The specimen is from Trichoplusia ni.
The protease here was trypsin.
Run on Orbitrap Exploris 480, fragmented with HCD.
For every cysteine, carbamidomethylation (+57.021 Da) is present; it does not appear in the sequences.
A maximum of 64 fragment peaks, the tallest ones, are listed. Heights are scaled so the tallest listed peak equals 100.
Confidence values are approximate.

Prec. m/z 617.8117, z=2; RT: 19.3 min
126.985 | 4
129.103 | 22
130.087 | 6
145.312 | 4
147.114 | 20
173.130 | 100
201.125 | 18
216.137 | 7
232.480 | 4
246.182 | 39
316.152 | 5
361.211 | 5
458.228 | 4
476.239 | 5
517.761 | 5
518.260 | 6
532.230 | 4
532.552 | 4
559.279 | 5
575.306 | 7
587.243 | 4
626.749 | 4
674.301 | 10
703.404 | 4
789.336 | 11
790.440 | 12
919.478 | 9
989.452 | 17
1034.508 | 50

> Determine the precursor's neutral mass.
It comes to 1233.609 Da, via (m/z − 1.00728) × 2.

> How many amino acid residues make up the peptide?
11 residues in total.

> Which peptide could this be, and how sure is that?
TVDESKVDDVK
Reliability: near certain, 99%
Also possible: n/a

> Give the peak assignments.
- y1-H2O, 129.10
- y1-NH3, 130.09
- y1, 147.11
- a2, 173.13
- b2, 201.13
- internal SK, 216.14
- y2, 246.18
- b3, 316.15
- y3, 361.21
- y4-H2O, 458.23
- y4, 476.24
- y9²⁺, 517.76
- y9²⁺ 13C, 518.26
- b5, 532.23
- y5, 575.31
- y6, 703.40
- y7, 790.44
- y8, 919.48
- b9, 989.45
- y9, 1034.51

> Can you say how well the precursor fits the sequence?
Computed m/z 617.8117, giving 0.0 ppm error.

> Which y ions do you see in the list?
y1, y2, y3, y4, y5, y6, y7, y8 and y9.

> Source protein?
Kinesin-like protein KIF20B isoform X1 (LOC113499871, A0A7E5W7P1), residues 712 to 722.

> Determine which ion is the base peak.
The ion a2 accounts for m/z 173.130: the first 2 residues (TV), charge 1+, minus CO.